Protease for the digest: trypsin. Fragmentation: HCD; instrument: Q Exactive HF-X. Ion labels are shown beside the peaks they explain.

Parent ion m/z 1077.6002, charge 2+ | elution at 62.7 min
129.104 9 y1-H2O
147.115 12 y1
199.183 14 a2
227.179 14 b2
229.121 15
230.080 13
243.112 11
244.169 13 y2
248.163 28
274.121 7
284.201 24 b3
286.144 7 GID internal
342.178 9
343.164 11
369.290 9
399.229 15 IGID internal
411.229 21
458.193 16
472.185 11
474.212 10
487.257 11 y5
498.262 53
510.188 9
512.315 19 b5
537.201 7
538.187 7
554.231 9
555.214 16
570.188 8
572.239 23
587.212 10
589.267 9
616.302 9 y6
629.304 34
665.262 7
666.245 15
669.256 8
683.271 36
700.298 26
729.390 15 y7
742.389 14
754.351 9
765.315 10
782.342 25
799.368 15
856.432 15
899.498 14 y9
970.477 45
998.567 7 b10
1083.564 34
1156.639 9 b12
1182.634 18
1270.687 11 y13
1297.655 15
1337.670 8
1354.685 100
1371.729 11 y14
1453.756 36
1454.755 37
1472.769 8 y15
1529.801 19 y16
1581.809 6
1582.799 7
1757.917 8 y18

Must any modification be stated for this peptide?
No, none to report.

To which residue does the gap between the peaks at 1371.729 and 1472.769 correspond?
Peak-to-peak difference 101.040; matches threonine (T), residue mass 101.048.

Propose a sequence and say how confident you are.
IIGIDLGTTNSAVAVLEGGEPK - 99%
Likely also present: LDNDNQVGDVINNLMSYTK, 2+, precursor 1077.03. Ions: b2 229.121, y2 248.163, b3 343.164, y3 411.229, b4 458.193, y4 498.262, b5 572.239, y5 629.304, b6 700.298, y6 742.389, b7 799.368, y7 856.432, y8 970.477, y9 1083.564, y10 1182.634, y11 1297.655, y12 1354.685, y13 1453.756, y14 1581.809